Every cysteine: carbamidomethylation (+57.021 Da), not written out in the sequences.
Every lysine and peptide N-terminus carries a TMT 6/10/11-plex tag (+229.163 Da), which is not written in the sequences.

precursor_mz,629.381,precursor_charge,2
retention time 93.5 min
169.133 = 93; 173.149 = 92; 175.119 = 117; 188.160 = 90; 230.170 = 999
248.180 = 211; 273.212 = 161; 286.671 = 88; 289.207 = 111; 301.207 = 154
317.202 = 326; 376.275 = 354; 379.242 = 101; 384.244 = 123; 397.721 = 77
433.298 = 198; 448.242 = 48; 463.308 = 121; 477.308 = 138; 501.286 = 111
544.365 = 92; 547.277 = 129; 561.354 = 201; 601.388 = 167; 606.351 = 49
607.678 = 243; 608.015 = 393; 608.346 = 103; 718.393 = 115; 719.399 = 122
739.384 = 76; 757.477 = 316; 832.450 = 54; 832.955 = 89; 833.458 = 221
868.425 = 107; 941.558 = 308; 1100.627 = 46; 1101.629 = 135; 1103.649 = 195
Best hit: SPSPVQGK [95%]
Modified residues: only the fixed ones | Elemental formula: C50[13C]8H98N12[15N]2O16 | Theoretical neutral mass: 1256.7494 Da | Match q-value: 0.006 | Measured neutral mass: 1256.747 Da
Fragment assignments: 230.170 tag ion, 289.207 a1, 317.202 b1, 376.275 y1, 379.242 y5++, 433.298 y2, 501.286 b3, 561.354 y3, 757.477 y5, 941.558 y7

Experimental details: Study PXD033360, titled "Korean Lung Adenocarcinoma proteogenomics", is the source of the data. Source organism: Homo sapiens. Sample details: material: lung tissue; clinical group: never-smoker lung adenocarcinoma without EGFR or ALK alteration; extract: tryptic peptides, high-pH reversed-phase fraction, global proteome; fraction: 23. Digestion of the proteins employed trypsin. Instrument: Q Exactive (fragmentation by HCD).